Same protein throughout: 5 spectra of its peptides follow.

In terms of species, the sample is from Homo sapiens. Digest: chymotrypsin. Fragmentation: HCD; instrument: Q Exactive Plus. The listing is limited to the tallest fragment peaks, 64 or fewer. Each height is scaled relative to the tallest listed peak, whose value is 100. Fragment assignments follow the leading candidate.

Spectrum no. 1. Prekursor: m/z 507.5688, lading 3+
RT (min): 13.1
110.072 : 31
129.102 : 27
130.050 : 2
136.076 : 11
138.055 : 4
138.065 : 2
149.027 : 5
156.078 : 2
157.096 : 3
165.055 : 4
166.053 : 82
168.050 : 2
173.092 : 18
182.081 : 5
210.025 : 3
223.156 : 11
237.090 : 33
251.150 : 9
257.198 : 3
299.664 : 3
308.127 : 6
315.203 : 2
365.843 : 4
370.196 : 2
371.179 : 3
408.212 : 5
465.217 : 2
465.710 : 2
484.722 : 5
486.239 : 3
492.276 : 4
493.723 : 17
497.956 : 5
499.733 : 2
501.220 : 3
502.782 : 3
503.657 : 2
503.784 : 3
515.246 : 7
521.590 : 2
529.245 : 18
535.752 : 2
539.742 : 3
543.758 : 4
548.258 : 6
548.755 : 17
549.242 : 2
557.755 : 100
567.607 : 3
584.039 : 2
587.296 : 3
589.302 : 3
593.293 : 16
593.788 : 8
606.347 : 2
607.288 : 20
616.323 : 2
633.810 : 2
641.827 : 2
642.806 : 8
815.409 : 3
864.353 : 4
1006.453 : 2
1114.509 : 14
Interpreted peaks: 110.072 is immonium H; 129.102 is int(GV-CO); 157.096 is int(GV); 166.053 is y1; 173.092 is y2-CH4SO; 223.156 is a2; 237.090 is y2; 251.150 is b2; 308.127 is y3; 370.196 is b3-H2O; 371.179 is b6^2; 465.217 is b8^2; 484.722 is b9-H2O^2; 486.239 is precursor-CH4SO^3; 493.723 is b9^2; 529.245 is b10^2; 548.755 is b11-H2O^2; 557.755 is b11^2; 607.288 is b12^2; 642.806 is b13^2; 1114.509 is b11
Possible peptides:
- HIHTHDTSGAGVAAM[Oxidation] (prob. 99%)

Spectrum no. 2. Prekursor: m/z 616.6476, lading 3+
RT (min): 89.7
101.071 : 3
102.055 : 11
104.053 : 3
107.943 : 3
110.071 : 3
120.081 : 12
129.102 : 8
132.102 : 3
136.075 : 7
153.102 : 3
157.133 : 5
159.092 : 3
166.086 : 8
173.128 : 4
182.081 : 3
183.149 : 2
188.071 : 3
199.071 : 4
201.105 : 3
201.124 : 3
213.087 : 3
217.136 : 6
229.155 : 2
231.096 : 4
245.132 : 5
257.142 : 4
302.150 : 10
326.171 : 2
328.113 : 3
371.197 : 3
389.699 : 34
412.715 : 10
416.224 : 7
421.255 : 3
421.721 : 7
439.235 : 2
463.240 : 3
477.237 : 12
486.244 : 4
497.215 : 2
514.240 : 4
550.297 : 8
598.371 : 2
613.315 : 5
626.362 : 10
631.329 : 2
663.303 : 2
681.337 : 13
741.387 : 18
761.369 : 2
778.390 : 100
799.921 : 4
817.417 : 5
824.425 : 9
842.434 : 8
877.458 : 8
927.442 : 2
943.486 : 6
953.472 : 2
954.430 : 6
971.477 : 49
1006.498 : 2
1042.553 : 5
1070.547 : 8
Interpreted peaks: 102.055 is immonium E; 104.053 is immonium M; 120.081 is immonium F; 166.086 is y1; 213.087 is int(TE-H2O); 231.096 is int(TE); 257.142 is b5^2; 326.171 is int(PLD); 371.197 is b7^2; 389.699 is y6^2; 412.715 is b8-H2O^2; 416.224 is b4; 421.255 is y3; 421.721 is b8^2; 439.235 is y7^2; 477.237 is b9-H2O^2; 486.244 is b9^2; 514.240 is int(PMER); 550.297 is y4; 613.315 is int(PMERV); 626.362 is b6; 681.337 is y5; 741.387 is b7; 761.369 is y6-NH3; 778.390 is y6; 824.425 is b8-H2O; 842.434 is b8; 877.458 is y7; 943.486 is a9; 953.472 is b9-H2O; 971.477 is b9; 1006.498 is y8; 1042.553 is a10; 1070.547 is b10
Possible peptides:
- TRGTPLDTEVPMERVF (prob. 99%)

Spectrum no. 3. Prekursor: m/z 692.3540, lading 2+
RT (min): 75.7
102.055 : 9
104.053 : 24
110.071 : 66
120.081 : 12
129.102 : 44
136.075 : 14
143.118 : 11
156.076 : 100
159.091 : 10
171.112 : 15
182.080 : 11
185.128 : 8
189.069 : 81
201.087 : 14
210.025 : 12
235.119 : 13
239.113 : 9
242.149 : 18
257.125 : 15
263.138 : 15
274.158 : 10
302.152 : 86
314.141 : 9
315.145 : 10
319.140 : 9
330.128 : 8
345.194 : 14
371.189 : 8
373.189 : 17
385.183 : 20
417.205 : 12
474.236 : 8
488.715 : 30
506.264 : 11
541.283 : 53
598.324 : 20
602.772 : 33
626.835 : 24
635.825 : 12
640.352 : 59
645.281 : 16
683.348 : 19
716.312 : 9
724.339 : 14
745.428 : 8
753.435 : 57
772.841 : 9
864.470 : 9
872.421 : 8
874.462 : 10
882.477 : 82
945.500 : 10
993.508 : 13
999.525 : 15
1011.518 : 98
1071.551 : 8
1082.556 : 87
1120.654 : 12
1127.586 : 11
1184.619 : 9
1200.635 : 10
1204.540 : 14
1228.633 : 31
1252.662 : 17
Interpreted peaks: 102.055 is immonium E; 104.053 is immonium M; 110.071 is immonium H; 143.118 is int(GL-CO); 156.076 is y1; 171.112 is int(GL); 185.128 is int(LA); 189.069 is b2; 201.087 is int(AE); 239.113 is y2-H2O; 242.149 is int(GLA); 257.125 is y2; 274.158 is a3; 302.152 is b3; 314.141 is y3; 330.128 is int(AEE); 345.194 is a4; 371.189 is int(GLAE); 373.189 is b4; 385.183 is y4; 506.264 is y9^2; 541.283 is y5; 598.324 is y11^2; 626.835 is y12^2; 640.352 is y6; 683.348 is precursor-H2O^2; 753.435 is y7; 864.470 is y8-H2O; 882.477 is y8; 993.508 is y9-H2O; 999.525 is b9; 1011.518 is y9; 1082.556 is y10; 1127.586 is b11; 1200.635 is a12; 1228.633 is b12; 1252.662 is y12
Possible peptides:
- MGLAEELVRAGTH (prob. 99%)

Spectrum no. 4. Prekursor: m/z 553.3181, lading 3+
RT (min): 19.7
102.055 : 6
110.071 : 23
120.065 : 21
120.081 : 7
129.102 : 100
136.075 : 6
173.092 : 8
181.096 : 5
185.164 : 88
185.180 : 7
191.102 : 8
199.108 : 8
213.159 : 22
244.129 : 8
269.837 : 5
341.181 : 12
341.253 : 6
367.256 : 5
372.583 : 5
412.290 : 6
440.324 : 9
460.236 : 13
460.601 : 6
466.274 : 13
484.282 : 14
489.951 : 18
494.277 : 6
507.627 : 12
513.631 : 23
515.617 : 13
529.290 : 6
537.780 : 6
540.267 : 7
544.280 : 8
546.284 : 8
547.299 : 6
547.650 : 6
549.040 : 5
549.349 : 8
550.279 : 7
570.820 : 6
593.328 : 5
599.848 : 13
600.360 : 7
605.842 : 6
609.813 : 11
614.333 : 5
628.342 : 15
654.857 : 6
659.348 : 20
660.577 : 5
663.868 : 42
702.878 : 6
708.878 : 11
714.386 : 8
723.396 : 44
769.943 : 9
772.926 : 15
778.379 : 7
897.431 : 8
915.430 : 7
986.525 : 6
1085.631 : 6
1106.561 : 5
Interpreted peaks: 102.055 is y1-H2O; 110.071 is immonium H; 120.065 is y1; 173.092 is y2-H2O; 181.096 is int(PT-H2O); 185.164 is a2; 191.102 is y2; 199.108 is int(PT); 213.159 is b2; 244.129 is y3-H2O; 341.181 is int(PTAA); 341.253 is b3; 412.290 is int(KVIA); 440.324 is b4; 460.236 is y5; 599.848 is b11^2; 609.813 is y12^2; 659.348 is y13^2; 714.386 is y14-H2O^2; 723.396 is y14^2; 769.943 is b15^2; 772.926 is y15^2; 897.431 is y9
Possible peptides:
- LVKVIAHGKDHPTAAT (prob. 99%)

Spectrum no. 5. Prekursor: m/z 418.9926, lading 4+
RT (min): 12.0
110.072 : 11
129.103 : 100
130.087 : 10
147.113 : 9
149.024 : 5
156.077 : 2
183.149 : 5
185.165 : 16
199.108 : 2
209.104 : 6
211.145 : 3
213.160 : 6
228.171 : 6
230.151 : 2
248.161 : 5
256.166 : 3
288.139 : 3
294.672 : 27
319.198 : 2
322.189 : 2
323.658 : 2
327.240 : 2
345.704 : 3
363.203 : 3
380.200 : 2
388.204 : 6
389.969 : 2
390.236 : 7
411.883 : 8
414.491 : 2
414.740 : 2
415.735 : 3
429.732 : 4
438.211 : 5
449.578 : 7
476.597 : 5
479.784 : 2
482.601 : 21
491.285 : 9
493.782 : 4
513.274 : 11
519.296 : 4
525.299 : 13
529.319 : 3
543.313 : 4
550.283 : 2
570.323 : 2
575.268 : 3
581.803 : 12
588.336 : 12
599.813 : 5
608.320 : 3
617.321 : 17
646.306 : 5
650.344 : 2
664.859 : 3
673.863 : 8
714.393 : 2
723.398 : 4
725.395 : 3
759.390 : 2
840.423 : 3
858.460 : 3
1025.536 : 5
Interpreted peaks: 110.072 is immonium H; 129.103 is y1-H2O; 130.087 is y1-NH3; 147.113 is y1; 185.165 is int(VI-CO); 199.108 is int(PT); 209.104 is int(AH); 211.145 is b2-NH3; 213.160 is int(VI); 228.171 is b2; 230.151 is y2-H2O; 248.161 is y2; 294.672 is y6^2; 319.198 is y3; 322.189 is int(IAH); 327.240 is b3; 363.203 is y7^2; 388.204 is y11^3; 390.236 is y4; 411.883 is y12^3; 414.491 is precursor-H2O^4; 414.740 is precursor-NH3^4; 438.211 is int(HGKD); 449.578 is y13^3; 482.601 is y14^3; 491.285 is y5; 513.274 is y10^2; 525.299 is y15^3; 543.313 is b10^2; 570.323 is y6-H2O; 581.803 is y11^2; 588.336 is y6; 608.320 is y12-H2O^2; 617.321 is y12^2; 664.859 is y13-H2O^2; 673.863 is y13^2; 714.393 is y14-H2O^2; 723.398 is y14^2; 725.395 is y7; 840.423 is y8; 1025.536 is y10
Possible peptides:
- VKVIAHGKDHPTAATK (prob. 99%)

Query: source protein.
Pyruvate carboxylase, mitochondrial (PC, P11498).

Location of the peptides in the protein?
LVKVIAHGKDHPTAAT (426-441), VKVIAHGKDHPTAATK (427-442), MGLAEELVRAGTH (724-736), HIHTHDTSGAGVAAM (769-783), TRGTPLDTEVPMERVF (817-832).

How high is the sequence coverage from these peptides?
Out of 1178 residues, 61; that is 5%.